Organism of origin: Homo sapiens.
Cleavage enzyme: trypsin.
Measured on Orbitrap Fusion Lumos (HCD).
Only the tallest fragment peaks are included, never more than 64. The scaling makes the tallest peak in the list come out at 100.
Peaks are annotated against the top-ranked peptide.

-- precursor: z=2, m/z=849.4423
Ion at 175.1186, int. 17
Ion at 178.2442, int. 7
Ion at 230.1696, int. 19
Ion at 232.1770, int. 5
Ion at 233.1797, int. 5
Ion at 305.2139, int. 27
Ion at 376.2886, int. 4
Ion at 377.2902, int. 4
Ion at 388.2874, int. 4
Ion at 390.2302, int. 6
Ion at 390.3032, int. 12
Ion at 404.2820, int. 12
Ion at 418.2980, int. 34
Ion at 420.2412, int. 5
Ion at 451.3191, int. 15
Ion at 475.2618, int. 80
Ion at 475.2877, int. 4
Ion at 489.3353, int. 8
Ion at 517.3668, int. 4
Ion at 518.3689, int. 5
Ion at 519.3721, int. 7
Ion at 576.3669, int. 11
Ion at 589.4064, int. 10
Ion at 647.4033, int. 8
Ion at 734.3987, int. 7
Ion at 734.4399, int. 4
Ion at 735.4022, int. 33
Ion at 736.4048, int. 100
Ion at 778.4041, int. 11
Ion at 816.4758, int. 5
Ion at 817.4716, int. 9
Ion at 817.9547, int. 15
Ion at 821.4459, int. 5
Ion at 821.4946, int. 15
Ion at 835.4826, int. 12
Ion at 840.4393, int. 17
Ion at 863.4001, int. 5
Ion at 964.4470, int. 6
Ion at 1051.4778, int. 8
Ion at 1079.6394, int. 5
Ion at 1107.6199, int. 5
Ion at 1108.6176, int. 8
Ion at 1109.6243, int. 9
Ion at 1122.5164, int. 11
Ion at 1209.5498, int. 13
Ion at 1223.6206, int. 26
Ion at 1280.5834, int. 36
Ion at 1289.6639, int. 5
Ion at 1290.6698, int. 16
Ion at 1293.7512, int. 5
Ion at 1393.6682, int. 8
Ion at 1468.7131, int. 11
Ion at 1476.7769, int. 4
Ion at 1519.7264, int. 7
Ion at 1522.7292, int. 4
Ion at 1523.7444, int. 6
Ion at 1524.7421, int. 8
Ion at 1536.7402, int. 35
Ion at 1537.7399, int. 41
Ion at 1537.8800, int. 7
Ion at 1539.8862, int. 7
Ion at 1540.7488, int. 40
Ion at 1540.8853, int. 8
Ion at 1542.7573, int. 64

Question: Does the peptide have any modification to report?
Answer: Yes, this peptide carries a TMTpro tag on the N-terminus.

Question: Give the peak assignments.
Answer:
* 175.1186 = y1
* 475.2618 = y5
* 863.4001 = y8
* 964.4470 = y9
* 1051.4778 = y10
* 1122.5164 = y11
* 1209.5498 = y12
* 1280.5834 = y13
* 418.2980 = b1
* 489.3353 = b2
* 576.3669 = b3
* 647.4033 = b4
* 734.4399 = b5
* 835.4826 = b6
* 1223.6206 = b9
* 817.4716 = b6-H2O
* 390.3032 = a1
* 840.4393 = precursor-H2O 2+
* 305.2139 = tag ion

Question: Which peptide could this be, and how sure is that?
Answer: (tmtpro)-LASASTWSDGGSVR [confident]

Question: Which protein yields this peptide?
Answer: Trinucleotide repeat-containing gene 6B protein (TNRC6B, Q9UPQ9), residues 1632 to 1645.

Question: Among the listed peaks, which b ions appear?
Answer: b1, b2, b3, b4, b5, b6 and b9.

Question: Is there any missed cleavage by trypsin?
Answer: None were missed.